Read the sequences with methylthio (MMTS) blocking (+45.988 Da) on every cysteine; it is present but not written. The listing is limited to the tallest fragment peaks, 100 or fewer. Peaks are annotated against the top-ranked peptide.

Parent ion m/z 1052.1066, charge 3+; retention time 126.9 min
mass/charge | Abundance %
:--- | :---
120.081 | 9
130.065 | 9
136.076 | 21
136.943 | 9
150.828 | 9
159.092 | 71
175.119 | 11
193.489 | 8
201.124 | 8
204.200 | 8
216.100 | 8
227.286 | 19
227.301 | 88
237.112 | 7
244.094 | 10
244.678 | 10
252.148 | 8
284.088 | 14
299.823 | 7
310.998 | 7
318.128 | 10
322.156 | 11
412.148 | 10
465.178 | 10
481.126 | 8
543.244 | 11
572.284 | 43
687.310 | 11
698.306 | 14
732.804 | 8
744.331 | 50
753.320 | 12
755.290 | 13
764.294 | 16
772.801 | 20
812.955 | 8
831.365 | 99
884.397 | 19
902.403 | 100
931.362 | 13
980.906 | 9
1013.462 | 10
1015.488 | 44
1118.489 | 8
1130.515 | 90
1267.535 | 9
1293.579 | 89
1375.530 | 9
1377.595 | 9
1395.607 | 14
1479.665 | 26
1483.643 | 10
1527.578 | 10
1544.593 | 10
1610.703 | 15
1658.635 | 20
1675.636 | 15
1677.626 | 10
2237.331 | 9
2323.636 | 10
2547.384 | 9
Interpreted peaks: {"y1 +R": 175.12, "y4 +SYF": 572.28, "y5 +D": 687.31, "y6 +G": 744.33, "y7 +S": 831.37, "y8 +A": 902.40, "y9 +L": 1015.49, "y10 +D": 1130.52, "y11 +Y": 1293.58, "y12 +W": 1479.67, "y13 +M": 1610.70, "b5": 543.24, "b11": 1267.54, "b12 +Q": 1395.61, "b12++": 698.31, "b13 +C": 1544.59, "b13++": 772.80, "b14 +M": 1675.64, "b15++ +W": 931.36, "b3-H2O": 284.09, "b4-H2O": 412.15, "b7-H2O": 753.32, "b10-H2O": 1118.49, "b12-H2O": 1377.60, "b13-NH3": 1527.58, "b13-NH3++": 764.29, "internal ASG": 216.10, "internal DQ": 244.09, "internal MW": 318.13, "internal WYD": 465.18, "imm F": 120.08, "imm Y": 136.08, "imm W": 159.09}
Candidate sequences:
#1 EGDQLNNLHDMQCMWYDLASGDSYFR: 0.90
Matched intensity: 71%; Cleavages seen: 14 of 25; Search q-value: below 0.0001; Measured neutral mass: 3153.298 Da; Order taken from the database: E1-L5, N6-M11, S23-F25

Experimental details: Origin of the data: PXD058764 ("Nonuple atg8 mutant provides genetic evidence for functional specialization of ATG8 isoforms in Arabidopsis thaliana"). Sample from Arabidopsis thaliana. Sample conditions: strain: Col-0; material: seedlings, 7-day-old; extract: streptavidin pull-down of biotinylated proteins, on-bead trypsin digest. The protease used was trypsin. Instrument used: Orbitrap Exploris 480. Fragmentation used: HCD.